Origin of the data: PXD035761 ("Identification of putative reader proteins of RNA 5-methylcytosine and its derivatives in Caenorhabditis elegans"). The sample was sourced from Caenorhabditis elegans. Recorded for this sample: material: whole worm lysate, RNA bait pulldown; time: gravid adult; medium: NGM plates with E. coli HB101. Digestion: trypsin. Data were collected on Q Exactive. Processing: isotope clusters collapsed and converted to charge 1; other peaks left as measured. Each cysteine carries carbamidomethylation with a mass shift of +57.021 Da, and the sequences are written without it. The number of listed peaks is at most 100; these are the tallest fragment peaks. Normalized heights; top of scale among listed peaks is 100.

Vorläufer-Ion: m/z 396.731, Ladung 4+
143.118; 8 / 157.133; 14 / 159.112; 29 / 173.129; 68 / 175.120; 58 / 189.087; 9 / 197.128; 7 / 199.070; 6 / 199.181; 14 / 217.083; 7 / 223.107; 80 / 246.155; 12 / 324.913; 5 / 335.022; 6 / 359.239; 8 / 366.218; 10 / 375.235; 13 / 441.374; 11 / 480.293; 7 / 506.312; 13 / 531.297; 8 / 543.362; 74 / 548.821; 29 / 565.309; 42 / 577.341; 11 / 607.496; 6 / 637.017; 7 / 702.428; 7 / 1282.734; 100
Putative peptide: TTVSVHTRPVAFIR, 90%
Elemental formula: C71H118N22O19 | Calculated mass: 1582.8944 Da | Backbone bonds with an ion: 6 of 13
Peak assignments: y(1) = 175.120 | y(9)^3 = 366.218 | y(8)^2 = 480.293 | y(4) = 506.312 | b(10)-17^2 = 531.297 | y(9)^2 = 548.821 | y(6) = 702.428 | y(11) = 1282.734